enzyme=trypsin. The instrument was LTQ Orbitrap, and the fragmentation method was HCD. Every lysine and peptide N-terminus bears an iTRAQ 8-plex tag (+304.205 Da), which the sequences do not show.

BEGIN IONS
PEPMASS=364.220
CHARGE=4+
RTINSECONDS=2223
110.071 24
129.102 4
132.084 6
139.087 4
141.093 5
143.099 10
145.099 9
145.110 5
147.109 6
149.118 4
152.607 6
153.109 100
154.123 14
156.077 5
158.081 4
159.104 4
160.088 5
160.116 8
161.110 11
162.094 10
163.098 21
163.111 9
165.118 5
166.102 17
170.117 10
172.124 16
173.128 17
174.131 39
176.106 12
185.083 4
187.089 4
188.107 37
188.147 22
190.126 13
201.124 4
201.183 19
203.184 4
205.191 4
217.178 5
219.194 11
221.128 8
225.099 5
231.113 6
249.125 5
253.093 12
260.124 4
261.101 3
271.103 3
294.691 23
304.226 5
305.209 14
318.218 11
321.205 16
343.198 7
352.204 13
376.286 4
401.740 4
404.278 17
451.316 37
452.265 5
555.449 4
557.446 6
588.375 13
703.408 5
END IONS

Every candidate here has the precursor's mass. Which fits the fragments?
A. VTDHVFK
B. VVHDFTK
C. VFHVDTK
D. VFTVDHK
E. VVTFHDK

D: VFTVDHK.

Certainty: 99%
Ions assigned:
110.071,immonium H
294.691,y2^2
305.209,intact tag
343.198,y3-H2O^2
352.204,y3^2
376.286,a1
401.740,y4^2
404.278,b1
451.316,y1
452.265,y5^2
588.375,y2
703.408,y3